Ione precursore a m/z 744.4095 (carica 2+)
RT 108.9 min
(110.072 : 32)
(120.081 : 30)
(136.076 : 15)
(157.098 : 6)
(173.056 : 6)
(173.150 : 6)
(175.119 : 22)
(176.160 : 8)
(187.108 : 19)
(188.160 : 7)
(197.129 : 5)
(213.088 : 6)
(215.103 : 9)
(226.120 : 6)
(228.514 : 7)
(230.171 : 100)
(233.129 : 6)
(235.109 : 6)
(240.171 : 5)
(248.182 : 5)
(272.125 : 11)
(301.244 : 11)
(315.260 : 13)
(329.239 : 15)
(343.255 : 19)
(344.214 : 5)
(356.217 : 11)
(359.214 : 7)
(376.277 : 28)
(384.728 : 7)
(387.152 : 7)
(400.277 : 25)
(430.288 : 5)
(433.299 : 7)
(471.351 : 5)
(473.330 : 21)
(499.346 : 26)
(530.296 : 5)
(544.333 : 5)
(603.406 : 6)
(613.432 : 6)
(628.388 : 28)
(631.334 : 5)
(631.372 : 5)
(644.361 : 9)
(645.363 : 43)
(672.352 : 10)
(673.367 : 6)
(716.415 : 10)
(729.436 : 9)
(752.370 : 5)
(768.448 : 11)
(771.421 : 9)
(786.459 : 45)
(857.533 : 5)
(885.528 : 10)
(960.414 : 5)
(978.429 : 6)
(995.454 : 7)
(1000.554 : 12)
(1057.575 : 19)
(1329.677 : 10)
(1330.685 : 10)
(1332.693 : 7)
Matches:
1. [TMT6plex]-VAVETGVDGVDVV, 0.99
Mods: a TMT 6/10/11-plex tag on the N-terminus
Elemental formula: C62[13C]4H111N14[15N]O23
Theoretical neutral mass: 1486.8082 Da
Error: -2.5 ppm
Explained intensity: 41%
Bonds covered: 9 of 12
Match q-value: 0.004
Specificity: one end was not made by the enzyme
Residues the ladder does not order: V10-V13
Annotation:
| m/z | ion |
|---|---|
| 329.239 | b1 |
| 400.277 | b2 |
| 499.346 | b3 |
| 628.388 | b4 |
| 729.436 | b5 |
| 786.459 | b6 |
| 885.528 | b7 |
| 1000.554 | b8 |
| 1057.575 | b9 |
| 768.448 | b6-H2O |
| 301.244 | a1 |
| 471.351 | a3 |
| 857.533 | a7 |
| 272.125 | int GVD |
| 387.152 | int DGVD |
| 230.171 | intact tag |

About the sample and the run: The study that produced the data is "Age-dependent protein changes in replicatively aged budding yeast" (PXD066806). The sample under study is from Saccharomyces cerevisiae. The study asks which nuclear proteins change in abundance in the earliest stages of replicative aging in budding yeast. Nuclei from young daughter cells (about 0-2 generations) and moderately aged mother cells (about 6-7 generations) from mini-chemostat aging devices were compared by TMT proteomics, with 5 biological replicates per group multiplexed together. The sample was digested using trypsin. The instrument in this experiment was Q Exactive.